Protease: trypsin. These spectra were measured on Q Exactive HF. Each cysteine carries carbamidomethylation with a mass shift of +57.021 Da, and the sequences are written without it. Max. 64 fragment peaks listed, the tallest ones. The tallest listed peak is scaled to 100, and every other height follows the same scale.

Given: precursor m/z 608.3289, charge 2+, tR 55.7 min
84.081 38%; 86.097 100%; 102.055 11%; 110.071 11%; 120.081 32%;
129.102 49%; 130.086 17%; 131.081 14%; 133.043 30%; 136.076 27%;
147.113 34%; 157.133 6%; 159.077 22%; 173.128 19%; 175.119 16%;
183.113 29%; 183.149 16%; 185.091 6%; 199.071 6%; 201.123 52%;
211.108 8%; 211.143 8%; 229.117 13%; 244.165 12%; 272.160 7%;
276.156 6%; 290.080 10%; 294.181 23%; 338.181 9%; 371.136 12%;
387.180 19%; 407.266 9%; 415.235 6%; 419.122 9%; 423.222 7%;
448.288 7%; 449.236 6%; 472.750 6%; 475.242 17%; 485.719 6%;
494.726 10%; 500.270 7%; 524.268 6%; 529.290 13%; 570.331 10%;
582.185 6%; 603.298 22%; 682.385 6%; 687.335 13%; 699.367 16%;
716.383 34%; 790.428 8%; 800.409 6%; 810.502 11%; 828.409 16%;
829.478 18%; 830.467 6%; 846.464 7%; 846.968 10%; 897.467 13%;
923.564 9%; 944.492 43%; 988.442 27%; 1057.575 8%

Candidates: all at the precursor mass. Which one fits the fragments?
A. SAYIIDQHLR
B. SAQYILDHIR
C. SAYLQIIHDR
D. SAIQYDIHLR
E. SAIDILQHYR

E
How many b and y ions does each candidate match? 4 for A, 4 for B, 4 for C, 7 for D and 14 for E.

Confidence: 99%
Annotated peaks:
86.097  immonium L/I
944.492  y7
716.383  y5
136.076  immonium Y
603.298  y4
159.077  b2
387.180  b4
475.242  y3
175.119  y1
131.081  a2
529.290  y8^2
244.165  a3
110.071  immonium H
338.181  y2
1057.575  y8
500.270  b5
272.160  b3
472.750  y7^2
415.235  y6^2
Probably co-isolated: EVCEEYLFK/2 at m/z 608.78, with y1 147.113, b2 229.117, y2 294.181, y3 407.266, y4 570.331, y5 699.367, y6 828.409, y7 988.442